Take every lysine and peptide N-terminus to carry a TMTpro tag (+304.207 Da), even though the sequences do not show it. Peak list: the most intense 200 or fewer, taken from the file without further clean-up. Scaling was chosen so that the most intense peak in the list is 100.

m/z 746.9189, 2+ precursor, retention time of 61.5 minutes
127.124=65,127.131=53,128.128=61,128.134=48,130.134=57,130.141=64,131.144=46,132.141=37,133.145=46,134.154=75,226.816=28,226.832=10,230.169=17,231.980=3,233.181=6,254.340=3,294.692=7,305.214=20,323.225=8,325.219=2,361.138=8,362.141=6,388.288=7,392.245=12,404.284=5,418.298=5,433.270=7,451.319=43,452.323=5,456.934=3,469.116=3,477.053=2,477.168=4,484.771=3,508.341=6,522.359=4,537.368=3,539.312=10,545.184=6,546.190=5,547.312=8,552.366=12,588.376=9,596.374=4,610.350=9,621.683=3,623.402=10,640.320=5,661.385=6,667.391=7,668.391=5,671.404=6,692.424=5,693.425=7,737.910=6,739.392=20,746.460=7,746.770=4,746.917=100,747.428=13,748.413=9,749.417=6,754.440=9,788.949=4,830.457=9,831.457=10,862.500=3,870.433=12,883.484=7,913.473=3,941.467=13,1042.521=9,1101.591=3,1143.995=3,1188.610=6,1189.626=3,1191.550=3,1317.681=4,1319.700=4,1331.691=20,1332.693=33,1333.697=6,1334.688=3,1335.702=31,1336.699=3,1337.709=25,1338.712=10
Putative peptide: SFAEMATK
Posterior probability: 99%
Chemical formula: C54[13C]14H111N11[15N]4O19S
Share of listed intensity explained: 66%
Backbone bonds with an ion: 7 of 7
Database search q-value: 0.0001
Protein match: Aminopeptidase (B9G79_06505, A0A1Z3N6X9)
Position in protein: 211-218
Organism: Bdellovibrio bacteriovorus
Measured neutral mass: 1491.823 Da
Identified fragments: 451.319: y(1); 552.366: y(2); 623.402: y(3); 754.440: y(4); 883.484: y(5); 1101.591: y(7); 392.245: b(1); 539.312: b(2); 610.350: b(3); 739.392: b(4); 870.433: b(5); 941.467: b(6); 1042.521: b(7); 913.473: a(6); 737.910: parent-H2O(2+); 746.917: parent(2+); 305.214: tag ion; 127.124: tag reporter; 127.131: tag reporter; 128.128: tag reporter; 128.134: tag reporter; 130.134: tag reporter; 130.141: tag reporter; 131.144: tag reporter; 132.141: tag reporter; 133.145: tag reporter; 134.154: tag reporter; 452.323: y(1)+i

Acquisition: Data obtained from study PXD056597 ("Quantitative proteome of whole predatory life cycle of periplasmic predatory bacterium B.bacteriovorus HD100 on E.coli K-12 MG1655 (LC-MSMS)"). Sample species: Bdellovibrio bacteriovorus HD100. The sample: strain: HD100 and K-12 MG1655; material: cell pellet; genotype: wild type; medium: Ca/HEPES buffer. Proteins were subjected to digestion with trypsin. Note that the instrument was Orbitrap Fusion Lumos.